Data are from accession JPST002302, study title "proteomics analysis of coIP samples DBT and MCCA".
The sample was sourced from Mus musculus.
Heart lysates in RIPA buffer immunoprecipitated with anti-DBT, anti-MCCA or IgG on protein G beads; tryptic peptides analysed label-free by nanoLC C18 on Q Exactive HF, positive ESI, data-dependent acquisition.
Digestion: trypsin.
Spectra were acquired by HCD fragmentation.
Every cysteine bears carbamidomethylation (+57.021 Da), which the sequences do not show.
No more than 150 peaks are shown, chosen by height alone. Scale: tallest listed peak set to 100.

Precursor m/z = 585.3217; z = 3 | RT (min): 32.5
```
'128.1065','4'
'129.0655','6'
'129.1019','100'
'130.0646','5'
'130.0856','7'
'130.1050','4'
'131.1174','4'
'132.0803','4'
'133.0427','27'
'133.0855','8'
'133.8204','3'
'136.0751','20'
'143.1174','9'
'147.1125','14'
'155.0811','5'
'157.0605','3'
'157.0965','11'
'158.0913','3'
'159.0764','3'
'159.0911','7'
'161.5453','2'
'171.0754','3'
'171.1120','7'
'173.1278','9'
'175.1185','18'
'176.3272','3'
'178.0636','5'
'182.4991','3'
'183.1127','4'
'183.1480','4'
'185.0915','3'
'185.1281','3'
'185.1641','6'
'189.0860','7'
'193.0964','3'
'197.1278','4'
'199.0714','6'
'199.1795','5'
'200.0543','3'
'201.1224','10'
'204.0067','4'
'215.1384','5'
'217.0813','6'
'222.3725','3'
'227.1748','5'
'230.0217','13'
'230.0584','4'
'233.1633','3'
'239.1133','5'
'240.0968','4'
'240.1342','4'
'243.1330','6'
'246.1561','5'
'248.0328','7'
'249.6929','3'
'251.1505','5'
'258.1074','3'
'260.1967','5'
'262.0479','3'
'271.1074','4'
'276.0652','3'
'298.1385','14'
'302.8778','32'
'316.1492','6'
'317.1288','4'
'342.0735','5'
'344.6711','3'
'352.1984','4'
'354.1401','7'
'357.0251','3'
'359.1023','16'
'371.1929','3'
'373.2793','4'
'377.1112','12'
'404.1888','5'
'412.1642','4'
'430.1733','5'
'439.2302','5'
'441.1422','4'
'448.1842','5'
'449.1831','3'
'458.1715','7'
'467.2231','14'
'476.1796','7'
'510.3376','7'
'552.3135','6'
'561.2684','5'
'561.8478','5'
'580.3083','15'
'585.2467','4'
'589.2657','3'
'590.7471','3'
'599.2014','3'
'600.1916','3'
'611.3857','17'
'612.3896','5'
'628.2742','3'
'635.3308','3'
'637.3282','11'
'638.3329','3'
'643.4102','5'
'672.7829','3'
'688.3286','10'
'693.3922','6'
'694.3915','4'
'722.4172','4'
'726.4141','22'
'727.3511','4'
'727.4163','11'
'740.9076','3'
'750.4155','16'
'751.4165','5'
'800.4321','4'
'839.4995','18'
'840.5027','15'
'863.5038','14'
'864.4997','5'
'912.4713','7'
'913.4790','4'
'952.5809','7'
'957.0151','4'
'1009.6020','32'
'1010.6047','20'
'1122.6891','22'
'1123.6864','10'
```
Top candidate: no reliable match
Measured neutral mass: 1752.943 Da